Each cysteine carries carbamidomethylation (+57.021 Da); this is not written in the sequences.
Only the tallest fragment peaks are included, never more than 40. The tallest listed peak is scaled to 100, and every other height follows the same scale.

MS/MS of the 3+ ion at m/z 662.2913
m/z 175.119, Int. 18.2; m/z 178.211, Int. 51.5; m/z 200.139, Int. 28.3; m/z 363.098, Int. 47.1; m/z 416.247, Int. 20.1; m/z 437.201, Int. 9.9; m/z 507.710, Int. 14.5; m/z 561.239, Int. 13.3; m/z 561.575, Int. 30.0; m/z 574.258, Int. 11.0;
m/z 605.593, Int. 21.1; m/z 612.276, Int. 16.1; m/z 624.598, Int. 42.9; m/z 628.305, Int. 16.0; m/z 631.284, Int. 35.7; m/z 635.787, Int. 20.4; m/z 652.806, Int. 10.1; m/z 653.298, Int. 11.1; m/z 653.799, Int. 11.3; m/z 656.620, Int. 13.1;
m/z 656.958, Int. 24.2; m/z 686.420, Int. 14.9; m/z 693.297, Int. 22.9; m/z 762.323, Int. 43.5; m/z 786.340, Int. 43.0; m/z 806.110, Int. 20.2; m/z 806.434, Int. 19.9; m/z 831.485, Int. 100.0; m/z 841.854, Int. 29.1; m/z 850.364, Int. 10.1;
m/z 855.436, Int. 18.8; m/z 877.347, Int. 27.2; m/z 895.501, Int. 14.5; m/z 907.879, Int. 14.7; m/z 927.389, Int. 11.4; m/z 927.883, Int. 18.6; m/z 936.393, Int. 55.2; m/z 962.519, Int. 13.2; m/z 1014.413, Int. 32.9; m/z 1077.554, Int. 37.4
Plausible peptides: {"IGDQWDKQHDMGHMMR": "99%"}
Chemical formula: C82H125N27O25S3; Theoretical neutral mass: 1983.8502 Da; Error: +0.9 ppm; Explained intensity: 53%; Cleavages seen: 13 of 15; From protein: Fibronectin (FN1, G7N8U7); Residues: 480-495; Organism: Macaca mulatta; Stretches of unproven order: K7-Q8
Explained peaks: 936.393 is y15^2; 762.323 is y6; 786.340 is y12^2; 624.598 is y15^3; 631.284 is y5; 1014.413 is y8; 841.854 is y13-NH3^2; 877.347 is y7; 656.958 is precursor-NH3^3 isotope; 693.297 is y11^2; 605.593 is y14^3; 635.787 is y10^2; 927.883 is y15-NH3^2; 175.119 is y1; 612.276 is b10^2; 907.879 is y14^2; 507.710 is y8^2; 656.620 is precursor-NH3^3; 927.389 is y15-H2O^2; 574.258 is y4; 850.364 is y13^2; 437.201 is y3

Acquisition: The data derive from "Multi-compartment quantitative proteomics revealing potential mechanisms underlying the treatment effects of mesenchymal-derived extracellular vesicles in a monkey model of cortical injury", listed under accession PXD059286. The sample was taken from Macaca mulatta. The sample: material: depleted plasma; health: cortical injury of primary motor cortex; time: 14 days after injury (before second infusion). Protein digestion was performed with trypsin. The spectra come from Orbitrap Fusion Lumos, and fragmentation was by HCD.